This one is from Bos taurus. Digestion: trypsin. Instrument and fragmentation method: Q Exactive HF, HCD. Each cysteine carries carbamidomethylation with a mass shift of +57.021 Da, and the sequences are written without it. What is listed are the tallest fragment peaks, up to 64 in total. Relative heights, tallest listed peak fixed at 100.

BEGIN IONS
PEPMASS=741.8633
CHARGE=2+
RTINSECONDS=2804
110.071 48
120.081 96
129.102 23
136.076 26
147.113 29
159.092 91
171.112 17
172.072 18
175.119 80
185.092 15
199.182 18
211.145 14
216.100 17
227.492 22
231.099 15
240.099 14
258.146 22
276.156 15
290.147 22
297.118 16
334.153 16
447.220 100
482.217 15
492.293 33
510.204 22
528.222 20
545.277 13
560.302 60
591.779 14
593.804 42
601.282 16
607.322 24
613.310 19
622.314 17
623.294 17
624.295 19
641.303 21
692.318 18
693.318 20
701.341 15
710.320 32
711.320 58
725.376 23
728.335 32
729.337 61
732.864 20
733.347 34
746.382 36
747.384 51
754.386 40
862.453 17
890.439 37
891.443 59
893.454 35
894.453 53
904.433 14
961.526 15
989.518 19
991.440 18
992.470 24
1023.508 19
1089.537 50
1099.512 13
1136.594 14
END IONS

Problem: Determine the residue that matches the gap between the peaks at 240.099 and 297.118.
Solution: The difference is 57.019, which corresponds to glycine (G), residue mass 57.021.

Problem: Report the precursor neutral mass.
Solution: 1481.712 Da, from (m/z − 1.00728) × 2.

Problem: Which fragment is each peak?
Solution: 175.12 y1; 492.29 y4; 607.32 y5; 754.39 y6; 891.44 y7; 1089.54 y9; 545.28 y9^2; 593.80 y10^2; 622.31 y11^2; 240.10 b2; 297.12 b3; 729.34 b7; 991.44 b9; 613.31 y11-H2O^2; 711.32 b7-H2O; 701.34 a7; 732.86 p-H2O^2; 733.35 p-NH3^2; 110.07 immonium H; 120.08 immonium F

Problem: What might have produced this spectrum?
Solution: (-17.03)-QQGPPTHFDFLGR, probability 99%
Probably mixed in: EGFGHLSPTGNTEFWLGNEK (3+, m/z 740.68): 147.11 y1; 276.16 y2; 447.22 y4; 528.22 b5; 560.30 y5; 641.30 b6; 728.34 b7; 746.38 y6; 893.45 y7